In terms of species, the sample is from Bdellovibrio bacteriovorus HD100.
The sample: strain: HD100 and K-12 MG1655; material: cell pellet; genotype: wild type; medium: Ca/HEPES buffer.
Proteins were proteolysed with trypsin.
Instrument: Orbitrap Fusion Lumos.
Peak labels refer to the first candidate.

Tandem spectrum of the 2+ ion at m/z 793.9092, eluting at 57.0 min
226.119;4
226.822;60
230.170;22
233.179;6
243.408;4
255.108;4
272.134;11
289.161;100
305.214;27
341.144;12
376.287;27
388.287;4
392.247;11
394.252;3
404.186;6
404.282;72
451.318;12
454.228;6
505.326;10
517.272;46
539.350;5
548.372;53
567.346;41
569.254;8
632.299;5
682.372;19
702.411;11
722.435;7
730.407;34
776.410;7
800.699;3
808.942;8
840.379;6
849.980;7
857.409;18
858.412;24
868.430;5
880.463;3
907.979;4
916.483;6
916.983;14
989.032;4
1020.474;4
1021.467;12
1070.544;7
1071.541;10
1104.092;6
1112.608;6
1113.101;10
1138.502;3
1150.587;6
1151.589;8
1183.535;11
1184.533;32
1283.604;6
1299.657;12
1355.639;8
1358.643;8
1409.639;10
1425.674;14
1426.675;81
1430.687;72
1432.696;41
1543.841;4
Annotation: 289.161 -> y2 | 404.186 -> y3 | 517.272 -> y4 | 632.299 -> y5 | 857.409 -> y7 | 1020.474 -> y8 | 1183.535 -> y9 | 404.282 -> b1 | 567.346 -> b2 | 730.407 -> b3 | 1070.544 -> b6 | 272.134 -> y2-NH3 | 840.379 -> y7-NH3 | 376.287 -> a1 | 539.350 -> a2 | 702.411 -> a3 | 341.144 -> internal-PQD | 454.228 -> internal-PQDL | 569.254 -> internal-PQDLD | 305.214 -> whole tag
Best hit: [TMTpro]-VYYPQDLDNR (prob. 99%)
Modified residues: a TMTpro tag on the N-terminus
Elemental formula: C65[13C]7H108N16[15N]2O22
Theoretical neutral mass: 1585.8061 Da
Cleavages seen: 7 of 9
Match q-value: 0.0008
Observed mass: 1585.804 Da